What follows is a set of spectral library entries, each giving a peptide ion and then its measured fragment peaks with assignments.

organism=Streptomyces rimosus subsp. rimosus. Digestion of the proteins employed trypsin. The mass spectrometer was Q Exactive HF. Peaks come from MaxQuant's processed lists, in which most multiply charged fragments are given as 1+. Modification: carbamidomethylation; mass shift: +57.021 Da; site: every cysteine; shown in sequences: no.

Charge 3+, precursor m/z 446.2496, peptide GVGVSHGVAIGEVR
101.072 (4)
102.056 (7) [immonium E]
102.092 (22)
110.072 (54) [immonium H]
120.081 (13)
129.067 (4)
129.103 (100) [a2]
130.087 (12)
133.043 (3)
136.076 (11)
143.118 (5) [internal VA-28]
145.097 (4)
147.113 (14)
157.098 (18) [b2]
158.092 (5) [y1-17]
171.113 (7) [internal VA]
173.093 (6)
173.129 (8)
175.120 (28) [y1]
191.087 (4)
195.089 (4) [internal HG]
197.104 (4) [internal SH-28]
197.129 (8)
201.124 (5)
215.116 (6)
215.141 (9)
225.100 (7) [internal SH]
241.119 (5)
244.129 (3) [internal GVS]
255.119 (3)
274.188 (16) [y2]
301.130 (4)
353.193 (4)
359.030 (4)
360.029 (18)
362.164 (3)
373.221 (5)
381.189 (4) [internal GVSH]
402.249 (6)
428.261 (4)
429.252 (4)
438.212 (4)
444.266 (5)
454.189 (4)
460.254 (15) [y4]
512.783 (5) [y10^2]
534.256 (3)
537.279 (3) [b6]
548.288 (6)
573.341 (7) [y5]
608.328 (4)
644.375 (19) [y6]
649.281 (9)
678.334 (3)
718.406 (3)
743.444 (9) [y7]
777.397 (15)
793.354 (4)
800.465 (39) [y8]
937.527 (16) [y9]
1146.493 (5)
1180.646 (23) [y12]
1182.673 (3)
1361.579 (3)
Probability: 0.99

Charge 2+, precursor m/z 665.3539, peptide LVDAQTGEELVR
101.072 (7) [immonium Q]
110.072 (9)
120.081 (2)
129.103 (2)
136.076 (3)
159.077 (6) [internal TG]
159.092 (8)
173.093 (2)
175.120 (18) [y1]
185.165 (81) [a2]
187.072 (9) [internal DA]
191.087 (2)
200.104 (3) [internal AQ]
204.098 (4)
212.104 (2)
213.160 (26) [b2]
215.103 (4) [internal VD]
272.125 (2)
274.188 (4) [y2]
286.141 (4) [internal VDA]
302.115 (3)
315.131 (7) [internal DAQ]
319.141 (3)
320.173 (6)
324.147 (3)
328.188 (31) [b3]
348.168 (37)
371.230 (2) [a4]
387.272 (6) [y3]
399.225 (5) [b4]
416.180 (2) [internal DAQT]
416.248 (2)
428.216 (3)
456.200 (4)
488.257 (3)
498.344 (10)
506.254 (8)
516.317 (10) [y4]
527.283 (2) [b5]
534.247 (11)
550.275 (2) [y10-18^2]
552.261 (2)
645.359 (4) [y5]
649.274 (4)
702.380 (35) [y6]
759.402 (2)
765.368 (3)
785.411 (3) [y7-18]
803.428 (62) [y7]
812.500 (2)
813.510 (2)
894.418 (2)
913.473 (10) [y8-18]
914.462 (13) [y8-17]
931.486 (32) [y8]
967.488 (3)
984.510 (3) [y9-18]
1002.525 (32) [y9]
1057.475 (3)
1099.542 (5) [y10-18]
1100.530 (9) [y10-17]
1117.552 (100) [y10]
1216.618 (6) [y11]
1310.695 (2)
Probability: 0.99

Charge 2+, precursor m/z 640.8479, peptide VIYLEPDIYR
101.072 (4)
102.056 (5) [immonium E]
104.054 (4)
110.072 (11)
120.081 (17)
129.103 (6)
136.076 (71) [immonium Y]
157.098 (3)
159.092 (4)
173.129 (5)
175.120 (29) [y1]
183.114 (6)
185.165 (88) [a2]
201.124 (12) [internal DI-28]
213.088 (7) [internal PD]
213.160 (48) [b2]
215.140 (4) [internal LE-28]
228.135 (3)
229.119 (11) [internal DI]
235.108 (3)
243.135 (5) [internal LE]
249.161 (35) [internal IY-28]
277.155 (27) [internal IY]
321.156 (4) [y2-17]
326.173 (7) [internal PDI]
329.193 (4)
331.202 (5)
338.182 (6) [y2]
341.219 (7)
376.224 (20) [b3]
406.199 (8) [internal YLE]
409.210 (4)
431.240 (3)
433.258 (6) [y3-18]
451.268 (34) [y3]
489.229 (7)
507.308 (5)
520.287 (3)
560.283 (4)
565.276 (4)
566.293 (4) [y4]
586.309 (3)
602.309 (11)
636.350 (4)
643.394 (11)
646.321 (9) [y5-17]
663.343 (4)
663.348 (99) [y5]
701.379 (6)
732.450 (3)
742.478 (3)
765.391 (6)
774.375 (11) [y6-18]
791.370 (38)
792.389 (49) [y6]
825.503 (12)
843.530 (4)
866.439 (19)
905.477 (48) [y7]
942.576 (6)
979.522 (8)
1053.467 (5)
1068.539 (100) [y8]
1168.498 (4)
Probability: 0.99

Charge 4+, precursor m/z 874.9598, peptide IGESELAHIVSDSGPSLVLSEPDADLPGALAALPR
268.130 (5)
271.141 (4)
272.173 (6) [y2]
284.125 (4) [internal PDA]
286.140 (4)
339.203 (2) [internal LPGA]
342.176 (3)
351.202 (4)
385.256 (4) [y3]
399.152 (24) [internal PDAD]
456.294 (8) [y4]
484.243 (4)
510.184 (2)
512.236 (4) [internal PDADL]
527.332 (14) [y5]
537.284 (3)
610.323 (4)
620.320 (5)
638.331 (7)
640.416 (9) [y6]
711.456 (4) [y7]
768.478 (13) [y8]
791.437 (3)
822.401 (38)
837.412 (4) [b8]
846.926 (3) [b17^2]
847.439 (3)
848.471 (9)
865.528 (100) [y9]
935.485 (3)
936.483 (5)
950.495 (6) [b9]
961.554 (6)
978.624 (4)
1036.536 (5)
1049.565 (13) [b10]
1061.551 (3)
1066.565 (6) [y32^3]
1078.570 (8)
1093.644 (5) [y11]
1105.572 (3)
1123.565 (6)
1136.598 (3) [b11]
1164.678 (3) [y12]
1202.630 (9)
1220.619 (55)
1251.625 (6) [b12]
1288.705 (5)
1338.658 (6) [b13]
1376.756 (14) [y14]
1395.679 (9) [b14]
1401.793 (6)
1448.675 (3)
1543.743 (3)
1543.839 (4)
1561.752 (19) [b16-18]
1579.760 (7) [b16]
1674.836 (16) [b17-18]
1692.849 (4) [b17]
1773.914 (3) [b18-18]
1791.914 (15) [b18]
1905.006 (6) [b19]
2103.082 (3) [b21-18]
2121.078 (7) [b21]
Probability: 0.99

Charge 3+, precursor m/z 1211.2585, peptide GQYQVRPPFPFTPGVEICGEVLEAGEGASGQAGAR
254.151 (6) [internal PGV]
292.129 (7) [internal QY]
303.178 (8) [y3]
347.103 (7) [internal CGE]
374.216 (9) [y4]
383.194 (23) [internal PGVE]
446.173 (6) [internal CGEV]
496.278 (7) [internal PGVEI]
559.305 (12)
646.330 (26) [y7]
717.364 (13) [y8]
732.381 (51) [b6]
757.365 (5) [y9-17]
774.388 (55) [y9]
842.357 (8)
903.432 (19) [y10]
928.432 (6)
941.448 (5)
942.454 (7) [y11-18]
943.432 (6) [y11-17]
957.505 (5) [b17^2]
960.453 (100) [y11]
1031.491 (93) [y12]
1045.564 (8) [a9]
1046.555 (7)
1069.551 (9)
1073.556 (49) [b9]
1099.537 (5)
1142.541 (7)
1160.532 (89) [y13]
1171.578 (7) [b21-17^2]
1193.589 (5)
1202.611 (5)
1273.616 (94) [y14]
1289.675 (7) [a11]
1317.682 (17) [b11]
1372.687 (53) [y15]
1390.725 (24) [a12]
1400.722 (7) [b12-18]
1401.710 (7) [b12-17]
1418.722 (89) [b12]
1450.698 (9) [y29^2]
1501.739 (6) [y16]
1528.764 (8) [y30^2]
1558.753 (33) [y17]
1560.745 (8)
1586.743 (22)
1671.848 (12)
1718.787 (54) [y18]
1783.876 (5) [b16-17]
1800.915 (19) [b16]
1802.903 (6)
1831.864 (17) [y19]
1855.855 (8)
1914.979 (8)
1960.906 (19) [y20]
2075.026 (7)
2214.054 (30) [y23]
2214.072 (8)
2260.107 (15) [b20]
2359.174 (11) [b21]
2421.309 (32)
3057.476 (18)
3155.529 (6)
Probability: 0.99

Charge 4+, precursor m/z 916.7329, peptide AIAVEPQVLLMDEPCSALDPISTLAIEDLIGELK
211.145 (12) [internal PI]
215.139 (9) [internal TL]
226.119 (20) [internal PQ]
229.119 (9) [internal VE]
245.077 (11) [internal DE]
256.166 (38) [b3]
258.090 (19) [internal PC]
260.197 (21) [y2]
280.167 (13) [internal PIS-18]
298.177 (11) [internal PIS]
300.156 (20) [internal AVE]
325.188 (29) [internal PQV]
326.173 (9) [internal VEP]
345.122 (9) [internal PCS]
355.236 (14) [b4]
358.162 (13) [internal IED]
385.207 (10)
398.150 (8)
416.162 (10) [internal PCSA]
436.220 (10)
438.272 (23) [internal PQVL]
446.262 (49) [y4]
471.249 (9) [internal IEDL]
484.279 (20) [b5]
529.248 (12) [internal PCSAL]
542.285 (9)
551.359 (18) [internal PQVLL]
559.347 (21) [y5]
567.314 (9)
583.348 (9) [internal PISTLA]
624.336 (9)
638.319 (9)
644.271 (70) [internal PCSALD]
672.431 (20) [y6]
698.370 (9)
709.387 (10) [b7]
737.408 (17)
787.457 (36) [y7]
797.426 (23)
808.457 (36) [b8]
811.451 (9)
836.438 (12)
850.507 (11)
854.410 (23)
898.486 (11) [y8-18]
921.544 (27) [b9]
926.467 (29)
951.489 (15)
994.503 (11)
1028.525 (9)
1029.584 (67) [y9]
1034.630 (15) [b10]
1100.624 (100) [y10]
1139.584 (15)
1153.583 (9)
1165.650 (9)
1213.708 (15) [y11]
1226.617 (11)
1252.652 (20)
1314.757 (13) [y12]
1365.750 (9)
1401.785 (34) [y13]
1611.924 (38) [y15]
1726.953 (9) [y16]
Probability: 0.99